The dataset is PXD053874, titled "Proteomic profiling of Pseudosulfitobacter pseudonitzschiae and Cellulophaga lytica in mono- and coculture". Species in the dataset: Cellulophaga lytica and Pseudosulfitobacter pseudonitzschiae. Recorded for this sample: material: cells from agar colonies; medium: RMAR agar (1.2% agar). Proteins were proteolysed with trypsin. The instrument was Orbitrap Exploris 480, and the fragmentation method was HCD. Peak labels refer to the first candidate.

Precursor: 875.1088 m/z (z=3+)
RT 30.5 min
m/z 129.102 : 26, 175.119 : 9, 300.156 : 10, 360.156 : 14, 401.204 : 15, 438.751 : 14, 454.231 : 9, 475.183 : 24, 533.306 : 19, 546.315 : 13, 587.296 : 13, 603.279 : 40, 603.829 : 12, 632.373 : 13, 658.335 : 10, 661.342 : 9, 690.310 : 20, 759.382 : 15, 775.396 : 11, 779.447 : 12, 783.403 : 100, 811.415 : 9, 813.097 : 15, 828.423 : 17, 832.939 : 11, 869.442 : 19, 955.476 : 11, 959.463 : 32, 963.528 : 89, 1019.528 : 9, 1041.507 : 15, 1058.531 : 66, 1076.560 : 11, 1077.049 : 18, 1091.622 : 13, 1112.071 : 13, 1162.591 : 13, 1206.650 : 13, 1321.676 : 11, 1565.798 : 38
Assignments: 175.119 [y1]; 533.306 [y5]; 632.373 [y6]; 779.447 [y7]; 438.751 [y8 2+]; 963.528 [y9]; 1091.622 [y10]; 546.315 [y10 2+]; 1206.650 [y11]; 603.829 [y11 2+]; 1321.676 [y12]; 661.342 [y12 2+]; 1565.798 [y14]; 783.403 [y14 2+]; 832.939 [y15 2+]; 955.476 [y17 2+]; 1019.528 [y18 2+]; 1112.071 [y20 2+]; 1162.591 [y21 2+]; 775.396 [y21 3+]; 300.156 [b3]; 401.204 [b4]; 828.423 [b8]; 959.463 [b9]; 1058.531 [b10]; 454.231 [b5-H2O]; 1041.507 [b10-NH3]; 869.442 [prec-NH3 3+]; 360.156 [PFD internal]; 475.183 [PFDD internal]; 603.279 [PFDDK internal]; 690.310 [PFDDKS internal]
Sequences that fit:
1) ADITANKNMVPFDDKSPFVTSGIR: high
Modifications: none
Elemental formula: C115H183N31O37S
Intensity explained: 86%
Source protein: Serine hydroxymethyltransferase (glyA, F0R9X8)
Taxon: Cellulophaga lytica
Neutral mass: 2622.305 Da
Residues the ladder does not order: A1-I3, A5-N6, P11-F12, T20-I23